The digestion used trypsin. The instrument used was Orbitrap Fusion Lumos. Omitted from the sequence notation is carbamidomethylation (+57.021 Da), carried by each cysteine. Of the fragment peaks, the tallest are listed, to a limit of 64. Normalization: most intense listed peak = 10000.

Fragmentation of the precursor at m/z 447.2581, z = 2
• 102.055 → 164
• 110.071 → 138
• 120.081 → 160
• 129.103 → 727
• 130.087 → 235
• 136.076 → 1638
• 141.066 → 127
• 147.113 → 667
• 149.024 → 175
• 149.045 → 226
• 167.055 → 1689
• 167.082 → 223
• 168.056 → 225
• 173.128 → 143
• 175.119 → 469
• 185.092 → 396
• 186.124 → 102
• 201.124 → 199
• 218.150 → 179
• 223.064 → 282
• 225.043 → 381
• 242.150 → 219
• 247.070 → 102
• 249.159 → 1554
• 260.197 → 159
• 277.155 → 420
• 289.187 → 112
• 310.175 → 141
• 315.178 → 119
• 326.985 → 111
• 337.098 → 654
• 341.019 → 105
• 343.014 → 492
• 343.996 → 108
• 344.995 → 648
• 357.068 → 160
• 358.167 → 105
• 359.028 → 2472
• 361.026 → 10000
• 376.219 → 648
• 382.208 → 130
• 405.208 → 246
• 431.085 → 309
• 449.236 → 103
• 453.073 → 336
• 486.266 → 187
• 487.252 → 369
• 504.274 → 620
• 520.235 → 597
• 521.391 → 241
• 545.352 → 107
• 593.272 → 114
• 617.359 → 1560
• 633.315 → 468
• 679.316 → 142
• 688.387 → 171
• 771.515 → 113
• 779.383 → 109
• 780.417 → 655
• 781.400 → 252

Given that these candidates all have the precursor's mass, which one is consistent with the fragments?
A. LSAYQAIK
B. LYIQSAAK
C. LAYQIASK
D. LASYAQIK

B

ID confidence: confident
Ion assignments: 129.10 = y1-H2O; 130.09 = y1-NH3; 136.08 = immonium Y; 147.11 = y1; 201.12 = y2-NH3; 218.15 = y2; 249.16 = a2; 277.16 = b2; 289.19 = y3; 376.22 = y4; 486.27 = y5-H2O; 487.25 = y5-NH3; 504.27 = y5; 617.36 = y6; 780.42 = y7